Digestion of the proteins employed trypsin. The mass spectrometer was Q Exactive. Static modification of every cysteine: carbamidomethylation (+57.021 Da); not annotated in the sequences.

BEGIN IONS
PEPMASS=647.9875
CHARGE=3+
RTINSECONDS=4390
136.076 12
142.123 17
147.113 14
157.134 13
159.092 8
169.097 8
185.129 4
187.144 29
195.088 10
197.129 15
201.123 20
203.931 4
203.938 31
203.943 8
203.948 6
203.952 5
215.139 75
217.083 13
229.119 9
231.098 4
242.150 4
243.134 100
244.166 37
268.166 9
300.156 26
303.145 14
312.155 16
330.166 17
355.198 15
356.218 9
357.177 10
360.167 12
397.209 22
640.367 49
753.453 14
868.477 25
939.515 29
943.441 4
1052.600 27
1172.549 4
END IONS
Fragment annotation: y2 at 303.145 | y3 at 360.167 | y8 at 943.441 | y10 at 1172.549 | b2 at 215.139 | b3 at 330.166 | b2-H2O at 197.129 | b3-H2O at 312.155 | a2 at 187.144 | internal AEV at 300.156 | internal DLQ at 357.177
Plausible peptides:
1. ITDLQAQTQHFAEVGHF	0.90
Calculated monoisotopic mass: 1940.9381 Da
Precursor mass error: +1.3 ppm
Share of listed intensity explained: 30%
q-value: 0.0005
Precursor neutral mass: 1940.941 Da
Peptide ends: one end was not made by the enzyme